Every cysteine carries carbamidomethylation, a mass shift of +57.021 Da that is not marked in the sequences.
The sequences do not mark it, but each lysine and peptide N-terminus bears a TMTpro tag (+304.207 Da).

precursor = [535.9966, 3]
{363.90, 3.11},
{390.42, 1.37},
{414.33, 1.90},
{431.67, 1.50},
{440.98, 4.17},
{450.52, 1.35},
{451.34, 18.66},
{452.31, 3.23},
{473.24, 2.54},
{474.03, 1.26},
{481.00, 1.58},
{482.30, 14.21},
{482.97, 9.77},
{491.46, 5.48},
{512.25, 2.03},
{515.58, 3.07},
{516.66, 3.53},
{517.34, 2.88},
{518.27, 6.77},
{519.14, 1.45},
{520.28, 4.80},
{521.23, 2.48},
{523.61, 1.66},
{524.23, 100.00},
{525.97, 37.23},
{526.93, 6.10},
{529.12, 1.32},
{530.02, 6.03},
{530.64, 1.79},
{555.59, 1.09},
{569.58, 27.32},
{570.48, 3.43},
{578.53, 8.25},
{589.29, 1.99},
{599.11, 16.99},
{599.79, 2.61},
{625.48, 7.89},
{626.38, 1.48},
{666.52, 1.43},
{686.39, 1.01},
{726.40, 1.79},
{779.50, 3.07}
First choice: TFLLTTSSK
Confidence in the match: 90%
Molecular formula: C61[13C]14H126N12[15N]4O21
Bond coverage: 4 of 8
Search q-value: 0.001
Measured neutral mass: 1604.968 Da
Peaks accounted for:
  451.34 y1
  625.48 y3
  363.90 y4(2+)
  779.50 b4
  440.98 b5(2+)
  491.46 b6(2+)
  578.53 b8(2+)
  520.28 y2-H2O
  482.30 b6-H2O(2+)
  525.97 b7-H2O(2+)
  569.58 b8-H2O(2+)
  452.31 y1 iso1
  626.38 y3 iso1

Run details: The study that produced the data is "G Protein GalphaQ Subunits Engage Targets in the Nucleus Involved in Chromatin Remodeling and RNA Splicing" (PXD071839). The specimen is from Homo sapiens. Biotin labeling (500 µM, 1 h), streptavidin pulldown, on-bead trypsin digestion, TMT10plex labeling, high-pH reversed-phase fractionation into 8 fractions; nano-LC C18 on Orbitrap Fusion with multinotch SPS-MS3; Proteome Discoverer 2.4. The sample: strain: HEK293A; material: cells; extract: streptavidin pulldown of biotinylated proteins; multiplexed conditions: Galphaq(Q209L)-TurboID, Galphaq(wild type)-TurboID, TurboID-CaaX control. Proteins were digested with trypsin. Spectra from Orbitrap Fusion, fragmentation method CID. Low-resolution MS/MS; allow 0.5 m/z on fragment masses.